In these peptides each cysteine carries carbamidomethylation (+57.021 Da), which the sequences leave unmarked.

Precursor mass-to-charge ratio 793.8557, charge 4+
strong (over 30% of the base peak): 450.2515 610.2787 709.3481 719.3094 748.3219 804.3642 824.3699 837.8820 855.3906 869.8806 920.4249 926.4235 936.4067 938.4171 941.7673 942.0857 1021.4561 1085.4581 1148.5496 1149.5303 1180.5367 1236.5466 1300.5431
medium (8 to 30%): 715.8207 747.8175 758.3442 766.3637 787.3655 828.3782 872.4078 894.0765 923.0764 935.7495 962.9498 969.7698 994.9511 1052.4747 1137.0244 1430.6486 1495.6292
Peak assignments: 450.25 is y(3) +FQR, 610.28 is y(4) +C, 709.35 is y(5) +V, 824.37 is y(6) +D, 938.42 is y(7) +N, 1085.46 is y(8) +M[+15.9949], 1300.54 is y(10) +SQ, 719.31 is y(11)++ +H, 747.82 is y(12)++ +G, 804.36 is y(13)++ +I, 869.88 is y(14)++ +M, 926.42 is y(15)++ +I, 994.95 is y(16)++ +H, 1137.02 is y(19)++ +GLN, 758.34 is y(19)+++, 1180.54 is y(20)++ +S, 787.37 is y(20)+++, 855.39 is y(22)+++ +GF, 941.77 is y(25)+++ +GSD, 1021.46 is y(8)-CH4SO, 1236.55 is y(10)-CH4SO, 715.82 is y(12)-CH4SO++, 837.88 is y(14)-CH4SO++, 962.95 is y(16)-CH4SO++, 1148.55 is y(20)-CH4SO++, 748.32 is y(12)++ iso1
Putative peptide: TTM[+15.9949]GSDGFSGLNHIMIGHSQM[+15.9949]NDVCFQR
Conf.: almost certain, 99%
Modified residues: oxidation on M3 and oxidation on M21
Formula: C130H202N40O45S4
Share of listed intensity explained: 71%
Bonds covered: 17 of 27
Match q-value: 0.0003
Source protein: Nucleoprotein (NP, A0A6G9JWQ2)
Residues: 184-211
Protein's organism: Influenza B

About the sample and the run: Organisms in this study: Influenza B virus and Influenza B virus (B/Yamanashi/61/2008). The study asks how the cellular phosphatase PPM1G regulates influenza virus nucleoprotein (NP) phosphorylation, polymerization and degradation during viral replication. This dataset is a single in-gel digest run used to map phosphorylation sites on influenza B virus NP. Recorded for this sample: strain: B/Yamanashi/61/2008; extract: in-gel tryptic digest. Enzymatic digestion was performed using trypsin. Mass spectrometer used: Q Exactive.